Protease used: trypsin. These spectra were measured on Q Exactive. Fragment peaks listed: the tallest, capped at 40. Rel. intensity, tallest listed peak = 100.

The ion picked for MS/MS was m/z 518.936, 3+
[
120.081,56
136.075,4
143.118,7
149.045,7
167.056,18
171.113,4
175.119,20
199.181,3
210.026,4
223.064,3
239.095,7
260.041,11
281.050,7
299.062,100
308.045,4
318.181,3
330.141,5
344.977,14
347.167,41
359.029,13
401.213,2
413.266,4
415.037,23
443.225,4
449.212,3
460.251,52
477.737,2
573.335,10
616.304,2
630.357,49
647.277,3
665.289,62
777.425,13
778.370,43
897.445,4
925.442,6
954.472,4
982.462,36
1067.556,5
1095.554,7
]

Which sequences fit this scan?
1. RYETDLFGILGDR (firm)

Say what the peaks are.
120.081 is immonium F | 136.075 is immonium Y | 143.118 is GI-CO internal | 171.113 is GI internal | 175.119 is y1 | 318.181 is LFG internal | 330.141 is y3-NH3 | 347.167 is y3 | 443.225 is y4-NH3 | 449.212 is b3 | 460.251 is y4 | 573.335 is y5 | 630.357 is y6 | 647.277 is b5-H2O | 665.289 is b5 | 777.425 is y7 | 778.370 is b6 | 897.445 is a7 | 925.442 is b7 | 954.472 is a8 | 982.462 is b8 | 1067.556 is a9 | 1095.554 is b9

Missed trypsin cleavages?
Missed sites: 1, after R1.

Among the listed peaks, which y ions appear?
y1, y3, y4, y5, y6 and y7.